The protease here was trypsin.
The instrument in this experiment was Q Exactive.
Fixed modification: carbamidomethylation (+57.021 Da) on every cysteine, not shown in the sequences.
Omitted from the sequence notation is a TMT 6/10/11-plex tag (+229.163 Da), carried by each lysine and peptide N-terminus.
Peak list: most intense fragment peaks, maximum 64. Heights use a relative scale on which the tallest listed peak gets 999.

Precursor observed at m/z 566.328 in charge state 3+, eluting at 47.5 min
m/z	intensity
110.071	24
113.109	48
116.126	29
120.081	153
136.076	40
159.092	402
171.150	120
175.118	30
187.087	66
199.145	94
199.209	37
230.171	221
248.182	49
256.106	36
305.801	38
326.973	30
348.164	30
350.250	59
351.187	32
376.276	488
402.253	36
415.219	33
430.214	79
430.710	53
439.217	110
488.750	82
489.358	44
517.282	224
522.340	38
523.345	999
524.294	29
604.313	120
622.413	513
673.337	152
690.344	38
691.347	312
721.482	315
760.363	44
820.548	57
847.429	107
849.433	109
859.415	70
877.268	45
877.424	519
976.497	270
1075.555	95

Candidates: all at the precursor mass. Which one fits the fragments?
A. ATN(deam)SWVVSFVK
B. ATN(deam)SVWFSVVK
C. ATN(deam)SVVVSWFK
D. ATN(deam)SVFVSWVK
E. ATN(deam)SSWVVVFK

Choice E (ATN(deam)SSWVVVFK). Looking at matched b and y ions, we get 6 for A, 4 for B, 5 for C, 4 for D and 12 for E.

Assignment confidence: 0.99
Fragment annotation:
- y2, 523.345
- b6, 877.424
- y3, 622.413
- y1, 376.276
- Imm-W, 159.092
- y4, 721.482
- b5, 691.347
- b7, 976.497
- b3, 517.282
- tag ion, 230.171
- Imm-F, 120.081
- b5-H2O, 673.337
- b4, 604.313
- int VV-CO, 171.150
- a6, 849.433
- b8, 1075.555
- int VV, 199.145
- b6-H2O, 859.415
- y5, 820.548
- b2, 402.253